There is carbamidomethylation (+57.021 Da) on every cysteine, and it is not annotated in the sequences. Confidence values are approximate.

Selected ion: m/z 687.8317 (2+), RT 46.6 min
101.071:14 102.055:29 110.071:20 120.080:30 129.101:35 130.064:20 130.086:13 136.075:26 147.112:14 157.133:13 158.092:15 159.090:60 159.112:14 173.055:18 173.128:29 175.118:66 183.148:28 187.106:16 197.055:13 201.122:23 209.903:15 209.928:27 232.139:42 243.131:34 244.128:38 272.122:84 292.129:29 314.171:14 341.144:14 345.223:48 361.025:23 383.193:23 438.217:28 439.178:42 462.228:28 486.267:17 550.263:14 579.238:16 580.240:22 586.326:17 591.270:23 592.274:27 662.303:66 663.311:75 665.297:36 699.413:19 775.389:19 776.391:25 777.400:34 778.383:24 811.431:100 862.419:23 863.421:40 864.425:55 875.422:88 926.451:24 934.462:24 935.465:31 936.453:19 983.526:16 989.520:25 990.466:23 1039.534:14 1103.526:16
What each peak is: y1 +R = 175.118; y4 +VM[Oxidation]E = 550.263; y5 +D = 665.297; y6 +L = 778.383; y7 +P = 875.422; y7²⁺ = 438.217; y8 +D = 990.466; y9 +L = 1103.526; b2 +DG = 173.055; b3 +V = 272.122; y1-NH3 = 158.092; y4-CH4SO = 486.267; y7-CH4SO = 811.431; y8-CH4SO = 926.451; y9-CH4SO = 1039.534; a3 = 244.128; imm. E = 102.055
Candidate: DGVLDPLDVM[Oxidation]ER, probability 99%
PTMs: oxidation on M10
Theoretical neutral mass: 1373.6497 Da
Precursor error: -0.6 ppm
Cleavages seen: 8 of 11
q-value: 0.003
Observed mass: 1373.649 Da

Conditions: The digesting enzyme was trypsin. Note that the instrument was Q Exactive HF-X.